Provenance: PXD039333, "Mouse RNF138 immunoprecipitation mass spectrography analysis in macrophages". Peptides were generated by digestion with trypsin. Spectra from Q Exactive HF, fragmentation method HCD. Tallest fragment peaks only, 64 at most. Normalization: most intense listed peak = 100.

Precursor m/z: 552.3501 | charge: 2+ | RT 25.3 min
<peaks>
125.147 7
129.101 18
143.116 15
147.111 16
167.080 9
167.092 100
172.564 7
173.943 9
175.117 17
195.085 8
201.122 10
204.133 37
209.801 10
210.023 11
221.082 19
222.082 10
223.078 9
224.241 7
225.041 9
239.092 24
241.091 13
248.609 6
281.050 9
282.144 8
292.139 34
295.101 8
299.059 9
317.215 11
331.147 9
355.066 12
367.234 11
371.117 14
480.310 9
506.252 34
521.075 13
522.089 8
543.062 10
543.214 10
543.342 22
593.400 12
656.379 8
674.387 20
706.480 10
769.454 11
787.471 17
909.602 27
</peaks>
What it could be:
1) H[+57.0215]PGLVLILGK | favoured, 75%
2) [+57.0215]-HPGLVLILGK | outside chance, 15%
Precursor neutral mass: 1102.686 Da
Peak identities, taking the likeliest candidate:
<peaks>
125.147 7 "unknown"
129.101 18 "y1-H2O"
143.116 15 "unknown"
147.111 16 "y1"
167.080 9 "unknown"
167.092 100 "a1"
172.564 7 "unknown"
173.943 9 "unknown"
175.117 17 "unknown"
195.085 8 "unknown"
201.122 10 "unknown"
204.133 37 "y2"
209.801 10 "unknown"
210.023 11 "unknown"
221.082 19 "unknown"
222.082 10 "unknown"
223.078 9 "unknown"
224.241 7 "unknown"
225.041 9 "unknown"
239.092 24 "unknown"
241.091 13 "unknown"
248.609 6 "unknown"
281.050 9 "unknown"
282.144 8 "unknown"
292.139 34 "b2"
295.101 8 "unknown"
299.059 9 "unknown"
317.215 11 "y3"
331.147 9 "b3-H2O"
355.066 12 "unknown"
367.234 11 "PGLV internal"
371.117 14 "unknown"
480.310 9 "PGLVL internal"
506.252 34 "unknown"
521.075 13 "unknown"
522.089 8 "unknown"
543.062 10 "unknown"
543.214 10 "unknown"
543.342 22 "parent-H2O++"
593.400 12 "PGLVLI internal"
656.379 8 "b6-H2O"
674.387 20 "b6"
706.480 10 "unknown"
769.454 11 "b7-H2O"
787.471 17 "b7"
909.602 27 "y9"
</peaks>